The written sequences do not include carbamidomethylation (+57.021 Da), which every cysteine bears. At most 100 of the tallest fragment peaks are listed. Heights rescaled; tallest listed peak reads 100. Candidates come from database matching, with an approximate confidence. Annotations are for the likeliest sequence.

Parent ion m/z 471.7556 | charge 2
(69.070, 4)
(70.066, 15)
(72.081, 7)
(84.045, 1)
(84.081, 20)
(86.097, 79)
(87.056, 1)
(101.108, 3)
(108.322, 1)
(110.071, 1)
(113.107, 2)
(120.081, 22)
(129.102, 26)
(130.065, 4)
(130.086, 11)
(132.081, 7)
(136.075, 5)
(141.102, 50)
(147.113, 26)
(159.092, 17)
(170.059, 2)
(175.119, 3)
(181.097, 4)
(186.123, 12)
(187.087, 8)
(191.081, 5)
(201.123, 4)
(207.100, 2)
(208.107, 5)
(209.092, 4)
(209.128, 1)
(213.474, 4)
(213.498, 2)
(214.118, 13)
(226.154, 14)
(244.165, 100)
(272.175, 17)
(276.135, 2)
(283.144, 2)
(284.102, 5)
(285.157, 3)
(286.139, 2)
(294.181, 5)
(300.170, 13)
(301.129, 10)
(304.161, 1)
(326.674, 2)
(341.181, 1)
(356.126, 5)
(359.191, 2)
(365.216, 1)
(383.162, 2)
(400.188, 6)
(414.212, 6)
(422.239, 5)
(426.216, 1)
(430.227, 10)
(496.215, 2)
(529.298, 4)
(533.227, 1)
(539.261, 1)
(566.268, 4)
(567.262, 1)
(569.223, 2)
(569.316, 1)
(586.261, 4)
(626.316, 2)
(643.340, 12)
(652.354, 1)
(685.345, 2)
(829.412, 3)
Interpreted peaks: 244.165 [y2], 86.097 [Imm-L/I], 129.102 [y1-H2O], 147.113 [y1], 84.081 [Imm-K-NH3], 159.092 [Imm-W], 272.175 [a2], 70.066 [Imm-P], 226.154 [y2-H2O], 300.170 [b2], 214.118 [internal-NV], 643.340 [y6], 186.123 [internal-NV-CO], 130.086 [y1-NH3], 430.227 [y4], 301.129 [internal-WN], 72.081 [Imm-V], 414.212 [b3], 529.298 [y5], 829.412 [y7], 101.108 [Imm-K], 285.157 [internal-NVA], 359.191 [y3], 626.316 [y6-NH3], 286.139 [internal-VAD], 87.056 [Imm-N], 341.181 [y3-H2O]
Sequences that fit: {"IWNVADPK": 0.99}
Modifications: none | Formula: C44H67N11O12 | Intensity explained: 68% | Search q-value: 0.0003 | Protein's organism: Dreissena polymorpha | Order taken from the database: none

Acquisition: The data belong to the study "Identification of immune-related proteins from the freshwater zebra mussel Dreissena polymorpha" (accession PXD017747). The sample derives from Dreissena polymorpha. Protease used: trypsin. Spectra from Q Exactive HF.